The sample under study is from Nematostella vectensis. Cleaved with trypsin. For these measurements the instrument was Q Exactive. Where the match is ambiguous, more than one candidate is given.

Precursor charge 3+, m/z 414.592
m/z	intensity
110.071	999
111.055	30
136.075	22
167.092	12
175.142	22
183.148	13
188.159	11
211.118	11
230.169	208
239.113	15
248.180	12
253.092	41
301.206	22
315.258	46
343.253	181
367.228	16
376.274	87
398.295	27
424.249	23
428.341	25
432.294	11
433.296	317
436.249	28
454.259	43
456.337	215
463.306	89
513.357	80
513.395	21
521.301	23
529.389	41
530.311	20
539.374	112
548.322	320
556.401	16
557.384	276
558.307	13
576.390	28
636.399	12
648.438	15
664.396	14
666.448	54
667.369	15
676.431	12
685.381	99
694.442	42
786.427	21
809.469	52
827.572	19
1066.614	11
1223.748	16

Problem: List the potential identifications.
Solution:
* (tmt)-LLTHDGK(tmt), probability 0.99

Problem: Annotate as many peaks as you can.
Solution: Imm-H = 110.071; int. TH-CO = 211.118; tag ion = 230.169; int. TH = 239.113; int. HD = 253.092; a1 = 315.258; b1 = 343.253; y1 = 376.274; a2 = 428.341; y2 = 433.296; b2 = 456.337; a3 = 529.389; y3-H2O = 530.311; b3-H2O = 539.374; y3 = 548.322; b3 = 557.384; a4 = 666.448; y4-H2O = 667.369; b4-H2O = 676.431; y4 = 685.381; b4 = 694.442; y5 = 786.427; b5 = 809.469

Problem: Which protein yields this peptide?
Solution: Ig-like domain-containing protein (NEMVEDRAFT_v1g220356, A7T0B4), residues 126 to 132; number of other genes with the same peptide: 1.

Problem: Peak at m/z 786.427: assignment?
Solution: At m/z 786.427 the ion is y5, which denotes the last 5 residues (THDGK), charge 1+.

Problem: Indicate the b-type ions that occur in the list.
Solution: b1, b2, b3, b4 and b5.